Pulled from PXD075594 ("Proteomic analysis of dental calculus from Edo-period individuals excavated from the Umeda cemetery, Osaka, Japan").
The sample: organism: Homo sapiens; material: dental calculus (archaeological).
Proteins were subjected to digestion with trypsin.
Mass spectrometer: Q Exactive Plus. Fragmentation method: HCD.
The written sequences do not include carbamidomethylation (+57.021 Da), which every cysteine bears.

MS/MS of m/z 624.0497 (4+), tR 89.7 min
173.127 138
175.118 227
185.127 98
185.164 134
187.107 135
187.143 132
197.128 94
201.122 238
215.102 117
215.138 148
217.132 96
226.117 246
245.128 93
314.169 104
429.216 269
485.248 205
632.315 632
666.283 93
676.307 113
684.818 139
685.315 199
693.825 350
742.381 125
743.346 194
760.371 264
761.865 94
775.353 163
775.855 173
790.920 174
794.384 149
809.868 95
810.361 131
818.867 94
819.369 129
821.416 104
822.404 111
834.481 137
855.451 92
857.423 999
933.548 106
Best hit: EEGGRHKPFFSNYSPQFYFR - 90%
Mods: none | Molecular formula: C117H157N31O31 | Monoisotopic mass: 2492.1662 Da | Share of listed intensity explained: 67% | Residues the ladder does not order: E1-H6, P8-N12, Y18-F19
Fragment annotation: 175.118 (y1), 217.132 (int(PF-CO)), 226.117 (int(PQ)), 245.128 (int(PF)), 429.216 (y6++), 485.248 (y3), 632.315 (y4), 666.283 (b6), 684.818 (b12-H2O++), 685.315 (b12-NH3++), 693.825 (b12++), 743.346 (y5-NH3), 760.371 (y5), 775.353 (b13++), 775.855 (b13++ iso1), 794.384 (b7), 809.868 (b14-H2O++), 810.361 (b14-NH3++), 818.867 (b14++), 819.369 (b14++ iso1), 857.423 (y6)